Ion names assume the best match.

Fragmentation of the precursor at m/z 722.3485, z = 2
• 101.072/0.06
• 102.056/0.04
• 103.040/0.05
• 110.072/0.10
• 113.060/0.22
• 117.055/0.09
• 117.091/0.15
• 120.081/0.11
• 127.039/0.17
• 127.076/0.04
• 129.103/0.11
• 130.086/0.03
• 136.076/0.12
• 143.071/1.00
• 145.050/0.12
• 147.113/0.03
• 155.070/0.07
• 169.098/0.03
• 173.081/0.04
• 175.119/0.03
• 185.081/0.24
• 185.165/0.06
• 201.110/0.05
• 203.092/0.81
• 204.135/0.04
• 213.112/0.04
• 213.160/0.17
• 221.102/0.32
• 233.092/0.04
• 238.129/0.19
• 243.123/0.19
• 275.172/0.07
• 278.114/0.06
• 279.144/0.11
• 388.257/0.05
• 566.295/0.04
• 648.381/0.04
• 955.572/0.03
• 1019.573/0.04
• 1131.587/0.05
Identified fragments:
y1 147.11
y3 275.17
y4 388.26
y6 648.38
y10 1019.57
b2 278.11
y1-18 129.10
y1-17 130.09
Imm-Y 136.08
Rank 1: YNM[Oxidation]GNSLLM[Oxidation]IGAK, probability 90%
Modified residues: oxidation on M3 and oxidation on M9
Elemental formula: C61H102N16O20S2
Error: -5.1 ppm
Backbone bonds with an ion: 6 of 12
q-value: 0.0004
Observed mass: 1442.682 Da

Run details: Digestion was done with trypsin. Fragment spectra were generated by HCD and measured on Q Exactive HF.